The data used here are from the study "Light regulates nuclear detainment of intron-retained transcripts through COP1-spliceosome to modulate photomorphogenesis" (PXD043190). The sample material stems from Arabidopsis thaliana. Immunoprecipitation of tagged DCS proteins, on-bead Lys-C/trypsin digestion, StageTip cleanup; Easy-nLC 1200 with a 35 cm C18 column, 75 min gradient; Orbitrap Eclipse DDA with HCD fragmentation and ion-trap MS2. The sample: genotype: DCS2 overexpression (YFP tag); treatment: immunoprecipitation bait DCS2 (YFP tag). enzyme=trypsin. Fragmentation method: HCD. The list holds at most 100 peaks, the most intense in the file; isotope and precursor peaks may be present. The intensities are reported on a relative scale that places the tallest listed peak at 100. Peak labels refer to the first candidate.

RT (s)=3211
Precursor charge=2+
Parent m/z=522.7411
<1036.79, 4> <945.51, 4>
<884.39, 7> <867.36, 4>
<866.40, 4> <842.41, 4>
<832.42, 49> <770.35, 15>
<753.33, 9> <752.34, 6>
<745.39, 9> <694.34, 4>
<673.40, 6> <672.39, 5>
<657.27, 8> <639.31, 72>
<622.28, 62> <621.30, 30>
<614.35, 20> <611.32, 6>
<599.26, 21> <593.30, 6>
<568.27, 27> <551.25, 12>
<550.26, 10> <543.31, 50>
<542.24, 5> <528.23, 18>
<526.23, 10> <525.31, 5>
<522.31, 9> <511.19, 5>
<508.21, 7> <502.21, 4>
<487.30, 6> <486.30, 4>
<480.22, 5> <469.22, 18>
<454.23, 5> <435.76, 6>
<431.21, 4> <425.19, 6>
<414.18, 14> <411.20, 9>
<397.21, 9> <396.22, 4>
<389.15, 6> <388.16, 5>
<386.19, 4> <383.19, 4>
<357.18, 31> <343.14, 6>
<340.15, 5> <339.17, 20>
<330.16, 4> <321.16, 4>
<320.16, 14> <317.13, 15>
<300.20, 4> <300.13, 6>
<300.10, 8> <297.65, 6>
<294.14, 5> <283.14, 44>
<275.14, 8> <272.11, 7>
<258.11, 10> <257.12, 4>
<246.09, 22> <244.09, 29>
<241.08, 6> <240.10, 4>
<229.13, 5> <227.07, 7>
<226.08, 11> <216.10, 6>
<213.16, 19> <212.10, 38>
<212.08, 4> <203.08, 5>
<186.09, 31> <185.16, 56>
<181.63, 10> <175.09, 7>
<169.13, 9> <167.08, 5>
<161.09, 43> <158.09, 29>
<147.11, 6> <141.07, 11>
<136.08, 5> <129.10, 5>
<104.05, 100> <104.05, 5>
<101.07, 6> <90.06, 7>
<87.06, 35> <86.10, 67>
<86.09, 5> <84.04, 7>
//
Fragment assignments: 84.04 Imm-Q-NH3; 86.10 Imm-L/I; 87.06 Imm-N; 90.06 y1; 101.07 a1; 104.05 Imm-M; 158.09 internal NA-CO; 161.09 y2; 175.09 internal AM-CO; 186.09 internal NA; 203.08 internal AM; 212.10 internal PN; 216.10 a2; 226.08 b2-H2O; 227.07 b2-NH3; 244.09 b2; 246.09 internal MN; 257.12 y3-H2O; 258.11 y3-NH3; 275.14 y3; 283.14 internal PNA; 317.13 internal NAM; 339.17 b3-H2O; 340.15 b3-NH3; 357.18 b3; 388.16 y4-H2O; 389.15 y4-NH3; 396.22 internal LPNA; 414.18 internal PNAM; 454.23 b4; 528.23 internal PNAMN; 550.26 b5-H2O; 551.25 b5-NH3; 568.27 b5; 599.26 internal PNAMNA; 621.30 b6-H2O; 622.28 b6-NH3; 639.31 b6; 752.34 b7-H2O; 753.33 b7-NH3; 770.35 b7; 867.36 b8-NH3; 884.39 b8
Proposed peptide: QDLPNAMNAA 99%
Modifications: none
Elemental formula: C42H69N13O16S
Theoretical neutral mass: 1043.4706 Da
Error: -2.8 ppm
Precursor neutral mass: 1043.468 Da
Termini: one end was not made by the enzyme
Order not fixed by the main ion series: Q1-D2